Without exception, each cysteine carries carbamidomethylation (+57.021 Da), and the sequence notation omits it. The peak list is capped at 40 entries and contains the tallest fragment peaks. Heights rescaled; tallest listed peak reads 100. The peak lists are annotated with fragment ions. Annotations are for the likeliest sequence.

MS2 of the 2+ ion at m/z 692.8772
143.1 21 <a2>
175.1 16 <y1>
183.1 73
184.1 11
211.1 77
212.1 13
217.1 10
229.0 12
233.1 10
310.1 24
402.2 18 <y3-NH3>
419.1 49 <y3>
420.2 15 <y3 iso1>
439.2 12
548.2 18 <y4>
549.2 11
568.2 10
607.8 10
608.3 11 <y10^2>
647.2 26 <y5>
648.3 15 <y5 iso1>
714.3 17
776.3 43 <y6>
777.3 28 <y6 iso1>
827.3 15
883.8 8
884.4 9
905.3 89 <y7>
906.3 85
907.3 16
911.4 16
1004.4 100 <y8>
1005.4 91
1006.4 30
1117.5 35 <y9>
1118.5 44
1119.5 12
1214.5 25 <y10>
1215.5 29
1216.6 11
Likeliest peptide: AVPLVEEVEPFR
Posterior probability: 0.99
Alternative assignments: none close
PTMs: none | Molecular formula: C64H101N15O19 | Calculated mass: 1383.7398 Da | Precursor error: +0.0 ppm | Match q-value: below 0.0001 | Protein: RuBisCO accumulation factor 1 (raf1, Q10XM9) | Species: Trichodesmium erythraeum | Stretches of unproven order: A1-V2, P10-F11

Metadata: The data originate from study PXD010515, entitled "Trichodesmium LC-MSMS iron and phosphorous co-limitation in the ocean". Source species: Trichodesmium erythraeum IMS101. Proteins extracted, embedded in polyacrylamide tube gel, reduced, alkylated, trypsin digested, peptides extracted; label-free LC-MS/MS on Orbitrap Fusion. Experimental condition: strain: IMS101. Protease: trypsin. Instrument used: Orbitrap Fusion. The fragment scans are low resolution (about ±0.5 m/z).